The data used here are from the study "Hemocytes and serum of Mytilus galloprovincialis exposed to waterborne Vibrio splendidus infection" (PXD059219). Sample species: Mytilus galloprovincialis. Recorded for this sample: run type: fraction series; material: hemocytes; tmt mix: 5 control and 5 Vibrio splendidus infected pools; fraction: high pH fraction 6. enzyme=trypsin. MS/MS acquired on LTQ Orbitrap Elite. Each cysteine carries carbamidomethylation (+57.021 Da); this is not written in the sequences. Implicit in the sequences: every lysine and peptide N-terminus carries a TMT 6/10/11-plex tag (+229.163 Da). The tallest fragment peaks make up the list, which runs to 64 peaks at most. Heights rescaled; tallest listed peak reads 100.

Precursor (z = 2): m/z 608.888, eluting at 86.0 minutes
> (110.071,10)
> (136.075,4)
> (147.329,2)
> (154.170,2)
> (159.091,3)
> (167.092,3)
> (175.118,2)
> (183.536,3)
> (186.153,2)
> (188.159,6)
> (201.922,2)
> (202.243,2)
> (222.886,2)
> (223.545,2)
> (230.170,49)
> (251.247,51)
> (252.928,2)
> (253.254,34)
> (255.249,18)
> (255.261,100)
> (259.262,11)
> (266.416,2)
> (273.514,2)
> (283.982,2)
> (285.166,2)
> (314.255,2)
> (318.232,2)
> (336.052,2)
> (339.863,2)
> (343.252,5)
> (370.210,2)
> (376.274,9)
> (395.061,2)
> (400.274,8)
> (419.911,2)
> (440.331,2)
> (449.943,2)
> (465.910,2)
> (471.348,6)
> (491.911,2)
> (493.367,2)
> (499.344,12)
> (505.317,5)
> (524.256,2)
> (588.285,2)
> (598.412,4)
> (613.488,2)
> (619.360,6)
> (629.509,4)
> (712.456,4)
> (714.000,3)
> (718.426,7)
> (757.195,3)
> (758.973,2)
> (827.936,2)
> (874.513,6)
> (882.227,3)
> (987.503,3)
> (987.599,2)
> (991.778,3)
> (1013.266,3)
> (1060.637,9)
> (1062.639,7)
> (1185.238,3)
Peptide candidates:
#1 LGVVNEK: 0.90
Explained intensity: 26%; Bond coverage: 6 of 6; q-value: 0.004; Neutral mass: 1215.761 Da
Assignments:
ion	m/z
intact tag	230.170
b1+	343.252
y1+	376.274
b2+	400.274
a3+	471.348
b3+	499.344
y2+	505.317
b4+	598.412
y3+	619.360
b5+	712.456
y4+	718.426
y6+	874.513